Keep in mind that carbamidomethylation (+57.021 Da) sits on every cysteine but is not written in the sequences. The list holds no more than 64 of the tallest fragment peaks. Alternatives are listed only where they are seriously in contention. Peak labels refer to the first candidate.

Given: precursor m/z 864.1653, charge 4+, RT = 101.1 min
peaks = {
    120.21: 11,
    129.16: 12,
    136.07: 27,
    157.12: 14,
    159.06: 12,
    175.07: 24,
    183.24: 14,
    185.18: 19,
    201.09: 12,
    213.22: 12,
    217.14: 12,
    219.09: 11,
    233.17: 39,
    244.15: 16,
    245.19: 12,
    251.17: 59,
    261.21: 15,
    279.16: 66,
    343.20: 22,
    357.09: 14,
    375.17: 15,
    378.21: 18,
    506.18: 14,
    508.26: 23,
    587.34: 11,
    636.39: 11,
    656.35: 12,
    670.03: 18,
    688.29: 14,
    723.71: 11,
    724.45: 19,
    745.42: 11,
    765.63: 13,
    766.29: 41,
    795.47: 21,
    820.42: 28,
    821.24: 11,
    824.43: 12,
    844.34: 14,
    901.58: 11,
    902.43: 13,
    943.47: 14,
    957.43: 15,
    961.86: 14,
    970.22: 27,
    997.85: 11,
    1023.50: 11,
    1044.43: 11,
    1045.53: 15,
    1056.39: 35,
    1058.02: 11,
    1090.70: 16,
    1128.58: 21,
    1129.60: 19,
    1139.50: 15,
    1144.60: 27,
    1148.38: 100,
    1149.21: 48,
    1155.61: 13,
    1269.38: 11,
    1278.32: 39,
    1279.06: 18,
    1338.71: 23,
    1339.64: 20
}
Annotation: 175.07 is y1, 508.26 is y4, 724.45 is y6, 795.47 is y7, 1128.58 is y10, 1338.71 is y12, 670.03 is y12^2+, 970.22 is y18^2+, 1056.39 is y20^2+, 1148.38 is y22^2+, 820.42 is y23^3+, 1278.32 is y24^2+, 279.16 is b2, 378.21 is b3, 506.18 is b4, 157.12 is y1-18, 1090.70 is y21-18^2+, 261.21 is b2-18, 251.17 is a2, 120.21 is imm. F, 136.07 is imm. Y, 1129.60 is y10 iso1, 1339.64 is y12 iso1
Hits:
1) MFVQDMFPYPSGDGLHVGHPLGYIATDVYAR [0.99]
Modifications: none | Calculated mass: 3452.6322 Da | Error: -0.0 ppm | From protein: Leucine--tRNA ligase (leuS, A0R7H5) | Observed mass: 3452.632 Da | Order not fixed by the main ion series: M1-F2, D5-F7, P10-S11, G12-D13, G14-H19, P20-L21, G22-I24, T26-D27, V28-A30

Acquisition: The material is from Mycolicibacterium smegmatis. Sample conditions: material: whole cells; medium: Middlebrook 7H9; time: mid-exponential phase (OD600 0.8); genotype: nagA deletion mutant. The peptides result from digestion with trypsin. Analysis was carried out on Orbitrap Fusion. Expect fragment mass errors of up to 0.5 m/z.